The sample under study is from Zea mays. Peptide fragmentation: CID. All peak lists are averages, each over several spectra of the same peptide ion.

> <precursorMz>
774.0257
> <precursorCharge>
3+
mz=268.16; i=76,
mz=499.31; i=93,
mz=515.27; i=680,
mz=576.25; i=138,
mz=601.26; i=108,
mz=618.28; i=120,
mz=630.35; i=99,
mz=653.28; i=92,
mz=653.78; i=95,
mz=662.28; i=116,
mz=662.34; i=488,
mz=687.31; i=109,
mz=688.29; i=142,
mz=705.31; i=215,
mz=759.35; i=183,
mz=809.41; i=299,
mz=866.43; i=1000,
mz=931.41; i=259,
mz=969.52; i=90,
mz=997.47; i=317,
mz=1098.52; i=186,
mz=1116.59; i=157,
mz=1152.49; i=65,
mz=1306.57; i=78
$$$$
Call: ATIANM[+15.9949]SPEYGATMGFFPVDGK
Conf.: high
Intensity explained: 77%; Cleavages seen: 9 of 21
Peak annotations: b3-18 268.16 | y5 515.27 | b6-17 601.26 | b6 618.28 | y6 662.34 | b7-18 687.31 | b7-17 688.29 | b7 705.31 | y7 809.41 | y8 866.43 | b9 931.41 | y9 997.47 | y10 1098.52